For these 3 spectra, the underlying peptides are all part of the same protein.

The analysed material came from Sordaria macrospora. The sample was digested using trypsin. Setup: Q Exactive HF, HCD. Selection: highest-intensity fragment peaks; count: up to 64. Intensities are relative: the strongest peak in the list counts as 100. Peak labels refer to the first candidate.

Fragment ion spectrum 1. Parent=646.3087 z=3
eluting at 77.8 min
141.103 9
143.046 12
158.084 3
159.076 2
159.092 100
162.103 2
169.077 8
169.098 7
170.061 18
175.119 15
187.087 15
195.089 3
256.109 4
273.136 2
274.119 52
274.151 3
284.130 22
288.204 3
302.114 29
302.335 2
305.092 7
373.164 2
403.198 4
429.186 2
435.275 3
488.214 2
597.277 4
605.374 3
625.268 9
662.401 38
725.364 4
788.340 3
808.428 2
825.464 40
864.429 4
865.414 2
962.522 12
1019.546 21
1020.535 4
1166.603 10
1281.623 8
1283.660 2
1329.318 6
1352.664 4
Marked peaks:
imm. W: 159.092
a2: 274.119
y7: 825.464
y6: 662.401
b2: 302.114
y9: 1019.546
y1: 175.119
y8: 962.522
y10: 1166.603
internal PA-CO: 141.103
y11: 1281.623
internal PA: 169.098
y13 2+: 725.364
y12: 1352.664
y5: 605.374
y3: 435.275
internal GH: 195.089
y2: 288.204
internal PADFG: 488.214
internal WW: 373.164
y7-NH3: 808.428
Peptide matches: {"DWWPADFGHYGGLFIR": 0.95}

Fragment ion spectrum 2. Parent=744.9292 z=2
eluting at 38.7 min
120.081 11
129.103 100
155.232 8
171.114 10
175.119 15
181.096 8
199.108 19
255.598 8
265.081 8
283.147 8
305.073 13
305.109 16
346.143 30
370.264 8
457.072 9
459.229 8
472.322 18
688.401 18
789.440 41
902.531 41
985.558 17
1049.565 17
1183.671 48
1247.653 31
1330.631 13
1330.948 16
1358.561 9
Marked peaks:
y11-CH4SO: 1183.671
y7: 789.440
y8: 902.531
y11: 1247.653
internal PTM(ox): 346.143
y6: 688.401
y4: 472.322
y9: 1049.565
y1: 175.119
internal LPTM(ox): 459.229
Peptide matches: {"KLPTM(ox)LTTDLALR": 0.99}

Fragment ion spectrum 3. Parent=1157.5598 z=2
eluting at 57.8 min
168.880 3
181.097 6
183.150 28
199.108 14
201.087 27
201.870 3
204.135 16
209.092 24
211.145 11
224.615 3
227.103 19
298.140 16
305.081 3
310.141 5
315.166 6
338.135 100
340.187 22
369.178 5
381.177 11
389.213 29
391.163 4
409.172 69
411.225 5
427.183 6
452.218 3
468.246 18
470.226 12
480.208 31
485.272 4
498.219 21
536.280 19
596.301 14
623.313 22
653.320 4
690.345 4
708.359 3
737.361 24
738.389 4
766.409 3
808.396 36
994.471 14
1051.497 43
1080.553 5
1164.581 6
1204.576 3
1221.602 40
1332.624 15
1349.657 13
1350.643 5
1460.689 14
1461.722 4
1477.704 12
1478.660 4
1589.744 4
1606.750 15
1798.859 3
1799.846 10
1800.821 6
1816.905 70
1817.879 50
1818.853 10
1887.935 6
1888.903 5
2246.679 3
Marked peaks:
b3-H2O: 338.135
y17: 1816.905
b4-H2O: 409.172
y10: 1051.497
y12: 1221.602
y8: 808.396
b5-H2O: 480.208
y4: 389.213
internal PI-CO: 183.150
internal EA: 201.087
y7: 737.361
b2-H2O: 209.092
internal PIE: 340.187
y6: 623.313
b5: 498.219
b2: 227.103
y5: 536.280
internal PIEQ: 468.246
y2: 204.135
internal PEA: 298.140
y15: 1606.750
y13-NH3: 1332.624
a2: 199.108
y9: 994.471
internal PIEQQ: 596.301
y14-NH3: 1460.689
y13: 1349.657
y14: 1477.704
a5: 470.226
internal PI: 211.145
y17-NH3: 1799.846
b4: 427.183
y18: 1887.935
y11: 1164.581
y3-NH3: 315.166
internal PEAA: 369.178
internal APIE: 411.225
y15-NH3: 1589.744
b7-H2O: 690.345
b7: 708.359
y17-H2O: 1798.859
y12-NH3: 1204.576
Peptide matches: {"EPEAAPIEQQGLGWANSFGQGK": 0.99}

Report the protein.
Catalase-peroxidase (katG, A0A8S8ZXI8).

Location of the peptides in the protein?
DWWPADFGHYGGLFIR (72-87), EPEAAPIEQQGLGWANSFGQGK (259-280), KLPTMLTTDLALR (344-356).

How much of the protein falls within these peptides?
Together they cover 51 out of 716 residues (7%).